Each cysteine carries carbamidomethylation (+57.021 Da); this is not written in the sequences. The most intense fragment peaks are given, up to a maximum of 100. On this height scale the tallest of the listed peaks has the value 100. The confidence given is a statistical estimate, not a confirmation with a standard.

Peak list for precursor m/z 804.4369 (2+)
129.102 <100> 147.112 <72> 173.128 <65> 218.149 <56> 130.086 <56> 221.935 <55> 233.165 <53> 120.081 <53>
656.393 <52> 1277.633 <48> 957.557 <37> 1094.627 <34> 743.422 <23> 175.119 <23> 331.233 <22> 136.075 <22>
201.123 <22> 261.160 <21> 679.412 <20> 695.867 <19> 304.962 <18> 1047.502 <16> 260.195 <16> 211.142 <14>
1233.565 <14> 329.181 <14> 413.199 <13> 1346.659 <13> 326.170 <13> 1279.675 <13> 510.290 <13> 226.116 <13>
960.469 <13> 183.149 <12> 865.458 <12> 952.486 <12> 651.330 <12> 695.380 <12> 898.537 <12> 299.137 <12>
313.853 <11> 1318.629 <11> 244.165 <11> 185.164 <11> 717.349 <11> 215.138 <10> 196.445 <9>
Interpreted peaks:
- y1 +K, 147.112
- y2 +A, 218.149
- y3 +L, 331.233
- y6 +PLD, 656.393
- y7 +S, 743.422
- y9 +TI, 957.557
- y10 +H, 1094.627
- y12 +GQ, 1279.675
- b2 +SI, 201.123
- b3 +Q, 329.181
- b6 +GQH, 651.330
- b8 +TI, 865.458
- b9 +S, 952.486
- b12 +PLD, 1277.633
- b13 2+ +L, 695.867
- y1-H2O, 129.102
- y1-NH3, 130.086
- y13-H2O 2+, 695.380
- a2, 173.128
- int PL-CO, 183.149
- int PL, 211.142
- int TI, 215.138
- int PLD, 326.170
- int SPLD, 413.199
- int PLDLA, 510.290
Best hit: SIQGQHTISPLDLAK
ID confidence: almost certain
Mods: none
Molecular formula: C70H118N20O23
Calculated monoisotopic mass: 1606.8679 Da
Precursor error: -5.4 ppm
Share of listed intensity explained: 63%
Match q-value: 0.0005
Termini: one end was not made by the enzyme

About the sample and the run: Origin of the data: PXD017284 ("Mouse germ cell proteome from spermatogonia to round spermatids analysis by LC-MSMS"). Species of origin: Mus musculus. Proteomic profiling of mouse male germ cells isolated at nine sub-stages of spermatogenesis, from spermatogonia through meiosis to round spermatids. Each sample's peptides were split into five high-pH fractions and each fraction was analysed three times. Experimental condition: material: male germ cells; fraction: fraction 4. Proteins were digested with trypsin. MS2 spectra: HCD, acquired on Q Exactive HF.